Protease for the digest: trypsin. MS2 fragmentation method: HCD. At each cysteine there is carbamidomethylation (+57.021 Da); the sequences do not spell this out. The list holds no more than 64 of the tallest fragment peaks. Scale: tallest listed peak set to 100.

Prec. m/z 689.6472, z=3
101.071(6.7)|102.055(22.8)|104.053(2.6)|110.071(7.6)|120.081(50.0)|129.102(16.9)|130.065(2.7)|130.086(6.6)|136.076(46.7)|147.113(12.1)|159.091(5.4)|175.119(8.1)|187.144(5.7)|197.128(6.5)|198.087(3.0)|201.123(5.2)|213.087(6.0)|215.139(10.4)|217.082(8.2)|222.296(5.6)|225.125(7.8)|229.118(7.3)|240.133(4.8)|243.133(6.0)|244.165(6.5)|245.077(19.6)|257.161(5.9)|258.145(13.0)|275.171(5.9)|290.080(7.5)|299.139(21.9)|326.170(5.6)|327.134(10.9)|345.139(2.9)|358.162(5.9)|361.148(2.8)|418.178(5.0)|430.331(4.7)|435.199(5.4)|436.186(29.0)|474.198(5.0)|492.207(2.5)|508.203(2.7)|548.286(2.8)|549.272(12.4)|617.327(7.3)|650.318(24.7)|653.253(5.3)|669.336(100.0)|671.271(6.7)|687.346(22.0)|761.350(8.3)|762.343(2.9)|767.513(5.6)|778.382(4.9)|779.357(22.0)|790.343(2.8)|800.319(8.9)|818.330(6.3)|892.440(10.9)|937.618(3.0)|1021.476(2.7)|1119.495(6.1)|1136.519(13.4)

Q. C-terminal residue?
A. K = lysine.

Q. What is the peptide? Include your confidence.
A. YYGGTEFIDELETLCQ(+0.98)K
Estimated confidence: firm

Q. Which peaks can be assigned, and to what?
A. 102.055 imm E | 120.081 imm F | 129.102 y1-H2O | 130.086 y1-NH3 | 136.076 imm Y | 147.113 y1 | 187.144 int. TL-CO | 197.128 int. TL-H2O | 201.123 int. ID-CO | 215.139 int. TL | 217.082 int. DE-CO | 225.125 int. EL-H2O | 229.118 int. ID | 243.133 int. EL | 245.077 int. DE | 258.145 y2-H2O | 290.080 int. CQ(+0.98) | 299.139 a2 | 327.134 b2 | 345.139 int. GGTE | 358.162 int. IDE | 418.178 y3-H2O | 436.186 y3 | 549.272 y4 | 650.318 y5 | 653.253 b6-H2O | 671.271 b6 | 761.350 y6-H2O | 762.343 y6-NH3 | 779.357 y6 | 790.343 a7 | 800.319 b7-H2O | 818.330 b7 | 892.440 y7 | 1021.476 y8 | 1119.495 y9-NH3 | 1136.519 y9